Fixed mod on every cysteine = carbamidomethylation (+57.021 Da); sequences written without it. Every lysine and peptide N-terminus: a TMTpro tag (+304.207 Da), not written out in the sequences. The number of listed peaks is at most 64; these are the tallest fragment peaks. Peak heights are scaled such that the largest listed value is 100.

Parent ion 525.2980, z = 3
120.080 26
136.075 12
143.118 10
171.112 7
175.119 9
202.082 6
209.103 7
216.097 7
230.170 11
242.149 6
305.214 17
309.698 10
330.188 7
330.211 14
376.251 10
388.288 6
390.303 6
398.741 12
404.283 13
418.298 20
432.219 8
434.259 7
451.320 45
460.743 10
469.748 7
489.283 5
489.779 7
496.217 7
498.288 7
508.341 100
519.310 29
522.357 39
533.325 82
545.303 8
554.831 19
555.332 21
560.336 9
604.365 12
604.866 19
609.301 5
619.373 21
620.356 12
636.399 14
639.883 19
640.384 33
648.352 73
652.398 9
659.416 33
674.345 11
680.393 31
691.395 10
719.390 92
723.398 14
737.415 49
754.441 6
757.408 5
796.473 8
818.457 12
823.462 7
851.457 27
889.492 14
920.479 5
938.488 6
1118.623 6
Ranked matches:
* LDFGNSQGK (very high, 99%)
Mods: only the fixed ones
Chemical formula: C57[13C]14H114N14[15N]4O21
Protein: Gamma-glutamylcyclotransferase (GGCT, O75223)
Taxon: Homo sapiens
Assignments:
451.320,y1+
508.341,y2+
636.399,y3+
418.298,b1+
533.325,b2+
680.393,b3+
737.415,b4+
851.457,b5+
938.488,b6+
619.373,y3-NH3+
920.479,b6-H2O+
390.303,a1+
652.398,a3+
823.462,a5+
120.080,imm F
305.214,tag ion
Likely interfering peptide: VDEAVAVLQAHHAK (4+, m/z 524.81): b2+ 519.310, y2+ 522.357, b3+ 648.352, y3+ 659.416, b4+ 719.390, y4+ 796.473, b5+ 818.457, b6+ 889.492

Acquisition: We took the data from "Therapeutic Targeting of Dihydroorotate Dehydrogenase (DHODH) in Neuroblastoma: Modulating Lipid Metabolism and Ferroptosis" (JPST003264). The sample was prepared from Homo sapiens. Conditions of this sample: strain: SK-N-BE(2)C; material: cells; medium: DMEM with 10% fetal bovine serum; mixed conditions: Regorafenib vs DMSO vehicle, DHODH shRNA knockdown vs LacZ control; fraction: fraction 7. The proteins had been digested by trypsin. The fragmentation method was HCD, and the measurements were made on Orbitrap Fusion Lumos.